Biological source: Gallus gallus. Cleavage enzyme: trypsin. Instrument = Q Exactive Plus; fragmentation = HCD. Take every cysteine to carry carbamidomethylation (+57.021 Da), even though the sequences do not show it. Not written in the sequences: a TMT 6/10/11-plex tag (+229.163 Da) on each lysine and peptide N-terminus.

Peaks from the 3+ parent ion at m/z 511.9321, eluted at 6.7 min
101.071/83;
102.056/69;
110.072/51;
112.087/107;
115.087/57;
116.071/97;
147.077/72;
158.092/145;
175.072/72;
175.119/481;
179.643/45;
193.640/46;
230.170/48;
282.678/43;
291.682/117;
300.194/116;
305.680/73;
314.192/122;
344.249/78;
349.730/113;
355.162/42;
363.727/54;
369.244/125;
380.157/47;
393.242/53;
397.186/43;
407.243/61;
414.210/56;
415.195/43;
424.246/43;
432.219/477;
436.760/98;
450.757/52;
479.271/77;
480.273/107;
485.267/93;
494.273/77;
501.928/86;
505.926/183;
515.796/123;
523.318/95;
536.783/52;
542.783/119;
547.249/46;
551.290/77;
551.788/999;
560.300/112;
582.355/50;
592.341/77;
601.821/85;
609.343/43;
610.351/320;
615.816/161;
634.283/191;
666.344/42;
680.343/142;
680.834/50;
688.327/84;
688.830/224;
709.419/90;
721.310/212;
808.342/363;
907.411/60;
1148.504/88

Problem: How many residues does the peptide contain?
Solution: The peptide is 12 residues long.

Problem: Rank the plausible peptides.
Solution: RPGSVSSSDQER, probability 99%

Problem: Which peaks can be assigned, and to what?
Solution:
101.071  Imm-Q
102.056  Imm-E
112.087  Imm-R-NH3
147.077  internal SS-CO
158.092  y1-NH3
175.072  internal SS
175.119  y1
193.640  b1²⁺
230.170  tag ion
305.680  b4-NH3²⁺
314.192  b4²⁺
363.727  b5²⁺
407.243  b6²⁺
414.210  y3-H2O
415.195  y3-NH3
432.219  y3
450.757  b7²⁺
485.267  b8-H2O²⁺
494.273  b8²⁺
505.926  parent-H2O³⁺
523.318  b3-NH3
542.783  b9-H2O²⁺
547.249  y4
551.788  b9²⁺
610.351  b4-NH3
615.816  b10²⁺
634.283  y5
680.343  b11²⁺
709.419  b5-NH3
721.310  y6
808.342  y7
907.411  y8
1148.504  y11

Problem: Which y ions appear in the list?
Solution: y1, y3, y4, y5, y6, y7, y8 and y11.